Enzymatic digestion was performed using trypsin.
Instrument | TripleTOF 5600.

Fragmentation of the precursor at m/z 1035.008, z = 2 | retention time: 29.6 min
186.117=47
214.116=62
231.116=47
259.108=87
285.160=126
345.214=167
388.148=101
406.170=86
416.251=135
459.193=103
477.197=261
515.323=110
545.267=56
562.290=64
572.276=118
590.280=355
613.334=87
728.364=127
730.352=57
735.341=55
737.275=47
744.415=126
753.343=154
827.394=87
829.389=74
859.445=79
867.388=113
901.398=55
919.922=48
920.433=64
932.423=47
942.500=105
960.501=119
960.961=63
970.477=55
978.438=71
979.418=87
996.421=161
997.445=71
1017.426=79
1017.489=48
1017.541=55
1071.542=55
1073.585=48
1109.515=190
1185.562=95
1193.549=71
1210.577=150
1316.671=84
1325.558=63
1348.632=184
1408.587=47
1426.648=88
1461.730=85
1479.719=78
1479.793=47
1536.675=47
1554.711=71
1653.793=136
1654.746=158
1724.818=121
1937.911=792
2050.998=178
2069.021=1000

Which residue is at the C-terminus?
L/I = leucine or isoleucine.

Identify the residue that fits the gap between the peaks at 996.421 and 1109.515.
Delta = 113.094; match: leucine or isoleucine (L/I) (residue mass 113.084).

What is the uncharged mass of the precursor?
2068.001 Da, where the mass equals 2 times (m/z − 1.00728).

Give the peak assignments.
345.214 (y3 +NVI), 416.251 (y4 +A), 515.323 (y5 +V), 744.415 (y7 +TQ), 859.445 (y8 +D), 960.501 (y9 +T), 1073.585 (y10 +L), 1316.671 (y12 +NE), 1479.719 (y13 +Y), 477.197 (b4), 590.280 (b5 +I), 753.343 (b6 +Y), 867.388 (b7 +N), 996.421 (b8 +E), 1109.515 (b9 +L), 1210.577 (b10 +T), 1426.648 (b12 +DT), 1554.711 (b13 +Q), 1653.793 (b14 +V), 1724.818 (b15 +A), 1937.911 (b17 +NV), 942.500 (y9-H2O), 1461.730 (y13-H2O), 259.108 (b2-H2O), 388.148 (b3-H2O), 459.193 (b4-H2O), 572.276 (b5-H2O), 735.341 (b6-H2O), 978.438 (b8-H2O), 979.418 (b8-NH3), 1193.549 (b10-NH3), 1536.675 (b13-H2O), 562.290 (a5), 2069.021 (precursor)

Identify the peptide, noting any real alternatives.
- EFEAIYNELTDTQVANVI, very strong, 99%

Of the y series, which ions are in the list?
y3, y4, y5, y7, y8, y9, y10, y12 and y13.

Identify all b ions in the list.
b4, b5, b6, b7, b8, b9, b10, b12, b13, b14, b15 and b17.

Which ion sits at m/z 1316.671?
The annotation at m/z 1316.671 is y12, which stands for the last 12 residues (NELTDTQVANVI), charge 1+.

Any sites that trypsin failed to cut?
No.